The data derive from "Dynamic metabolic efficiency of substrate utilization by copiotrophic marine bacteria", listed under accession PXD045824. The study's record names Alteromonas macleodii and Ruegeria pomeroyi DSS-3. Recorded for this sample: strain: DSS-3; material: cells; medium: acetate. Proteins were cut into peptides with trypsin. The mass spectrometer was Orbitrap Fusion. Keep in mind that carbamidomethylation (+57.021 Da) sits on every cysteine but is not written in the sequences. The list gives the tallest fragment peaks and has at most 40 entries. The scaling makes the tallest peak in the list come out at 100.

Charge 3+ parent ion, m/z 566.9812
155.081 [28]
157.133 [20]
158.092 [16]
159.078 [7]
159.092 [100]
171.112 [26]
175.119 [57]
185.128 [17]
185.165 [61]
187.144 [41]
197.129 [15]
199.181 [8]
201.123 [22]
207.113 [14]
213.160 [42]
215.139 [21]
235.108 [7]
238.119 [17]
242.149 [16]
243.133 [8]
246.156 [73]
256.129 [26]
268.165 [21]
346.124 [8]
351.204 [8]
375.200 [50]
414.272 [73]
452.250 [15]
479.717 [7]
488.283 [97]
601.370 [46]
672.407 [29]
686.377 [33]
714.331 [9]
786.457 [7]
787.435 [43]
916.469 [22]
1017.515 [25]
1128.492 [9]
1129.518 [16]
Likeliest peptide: LVTPGTLTEDALLEAR
Match confidence: 99%
Modifications: none
Formula: C74H127N19O26
Calculated mass: 1697.9200 Da
Mass error: +1.1 ppm
Matched intensity: 68%
Bonds covered: 10 of 15
Protein match: DNA mismatch repair protein MutS (mutS, Q5LWH0)
Residues: 112-127
Peak identities:
155.081 [28] [internal PG]
157.133 [20] [internal AL-28]
158.092 [16] [y1-17]
159.078 [7] [internal GT]
159.092 [100] [unassigned]
171.112 [26] [unassigned]
175.119 [57] [y1]
185.128 [17] [internal AL]
185.165 [61] [a2]
187.144 [41] [internal TL-28]
197.129 [15] [internal TL-18]
199.181 [8] [unassigned]
201.123 [22] [internal VT]
207.113 [14] [unassigned]
213.160 [42] [b2]
215.139 [21] [internal TL]
235.108 [7] [unassigned]
238.119 [17] [internal TPG-18]
242.149 [16] [unassigned]
243.133 [8] [internal LE]
246.156 [73] [y2]
256.129 [26] [internal TPG]
268.165 [21] [unassigned]
346.124 [8] [internal TED]
351.204 [8] [unassigned]
375.200 [50] [y3]
414.272 [73] [unassigned]
452.250 [15] [unassigned]
479.717 [7] [unassigned]
488.283 [97] [y4]
601.370 [46] [y5]
672.407 [29] [y6]
686.377 [33] [unassigned]
714.331 [9] [unassigned]
786.457 [7] [unassigned]
787.435 [43] [y7]
916.469 [22] [y8]
1017.515 [25] [y9]
1128.492 [9] [unassigned]
1129.518 [16] [unassigned]